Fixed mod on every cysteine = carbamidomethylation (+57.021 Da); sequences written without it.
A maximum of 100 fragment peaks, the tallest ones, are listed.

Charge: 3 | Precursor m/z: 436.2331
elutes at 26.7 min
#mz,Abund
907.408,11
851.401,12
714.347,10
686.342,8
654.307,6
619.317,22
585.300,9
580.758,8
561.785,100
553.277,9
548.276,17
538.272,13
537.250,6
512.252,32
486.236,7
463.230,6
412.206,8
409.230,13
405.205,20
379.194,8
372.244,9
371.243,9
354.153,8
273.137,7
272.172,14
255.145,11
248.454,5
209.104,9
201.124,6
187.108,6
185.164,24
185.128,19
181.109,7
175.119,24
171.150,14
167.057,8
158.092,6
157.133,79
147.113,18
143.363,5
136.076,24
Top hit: AIVVDRDEHPR
Conf.: confident, 99%
Runners-up: none found
Modified residues: none | Formula: C55H91N19O18 | Monoisotopic mass: 1305.6789 Da | Cleavages seen: 7 of 10 | Protein: Beta-ketoadipyl-CoA thiolase (Rmet_3669, Q1LH35) | Taxon: Cupriavidus metallidurans | Specificity: one end was not made by the enzyme | Residues the ladder does not order: A1-I2, V4-D5, R6-D7
Explained peaks:
561.79 → y9^2
157.13 → a2
512.25 → y8^2
175.12 → y1
405.21 → y6^2
185.13 → b2
272.17 → y2
538.27 → y4
409.23 → y3
907.41 → y7-NH3
255.15 → y2-NH3
553.28 → y9-NH3^2
158.09 → y1-NH3

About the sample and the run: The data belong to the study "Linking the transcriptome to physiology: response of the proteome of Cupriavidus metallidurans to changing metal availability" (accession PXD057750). Biological source: Cupriavidus metallidurans CH34. Recorded for this sample: medium: Tris-buffered mineral salt medium with sodium gluconate. Enzymatic digestion was performed using trypsin. The mass spectrometer used was Orbitrap Exploris 480, with HCD as the fragmentation method.